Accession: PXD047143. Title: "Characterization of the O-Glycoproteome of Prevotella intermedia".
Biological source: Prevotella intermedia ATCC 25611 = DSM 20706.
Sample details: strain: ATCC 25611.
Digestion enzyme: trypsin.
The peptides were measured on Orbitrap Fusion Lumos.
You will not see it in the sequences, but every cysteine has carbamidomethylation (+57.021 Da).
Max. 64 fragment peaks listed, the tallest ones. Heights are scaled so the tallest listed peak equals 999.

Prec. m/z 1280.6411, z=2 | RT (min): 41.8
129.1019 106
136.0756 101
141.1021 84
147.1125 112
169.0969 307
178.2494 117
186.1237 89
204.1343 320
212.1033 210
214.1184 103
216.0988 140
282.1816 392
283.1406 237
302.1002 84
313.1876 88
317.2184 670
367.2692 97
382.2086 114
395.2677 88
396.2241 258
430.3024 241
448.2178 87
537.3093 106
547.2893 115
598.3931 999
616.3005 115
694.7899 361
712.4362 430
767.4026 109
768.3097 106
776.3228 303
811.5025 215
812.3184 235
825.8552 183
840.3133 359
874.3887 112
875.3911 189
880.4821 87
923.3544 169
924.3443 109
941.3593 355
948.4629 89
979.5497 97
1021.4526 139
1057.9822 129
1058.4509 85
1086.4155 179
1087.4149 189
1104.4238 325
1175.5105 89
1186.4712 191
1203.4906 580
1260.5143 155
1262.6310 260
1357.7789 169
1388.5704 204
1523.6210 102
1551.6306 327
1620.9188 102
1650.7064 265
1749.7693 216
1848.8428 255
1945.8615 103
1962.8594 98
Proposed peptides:
1. NTDEENHTYVGQYVVVNPAIIGK [confident]
Modifications: none | Molecular formula: C113H174N30O38 | Mass error: +2.8 ppm | Backbone bonds with an ion: 16 of 22 | Order taken from the database: N1-T2, D3-H7, P18-A19
Assignments:
ion	m/z
y(1)-H2O	129.1019
immonium Y	136.0756
int. PA-CO	141.1021
y(1)	147.1125
int. PA	169.0969
y(2)-H2O	186.1237
y(2)	204.1343
int. NP	212.1033
int. VN	214.1184
b(2)	216.0988
int. PAI	282.1816
int. NPA	283.1406
int. VVN	313.1876
y(3)	317.2184
int. VNPA	382.2086
int. PAII	395.2677
int. NPAI	396.2241
y(4)	430.3024
int. YVGQ	448.2178
y(6)	598.3931
b(12)^2	694.7899
y(7)	712.4362
b(13)^2	776.3228
y(8)	811.5025
a(7)	812.3184
b(14)^2	825.8552
b(7)	840.3133
b(15)^2	875.3911
b(8)-H2O	923.3544
b(8)	941.3593
b(9)-H2O	1086.4155
b(9)-H2O iso1	1087.4149
b(9)	1104.4238
b(10)-NH3	1186.4712
b(10)	1203.4906
b(11)	1260.5143
y(13)	1357.7789
b(12)	1388.5704
b(13)	1551.6306
b(14)	1650.7064
b(15)	1749.7693
b(16)	1848.8428
b(17)-NH3	1945.8615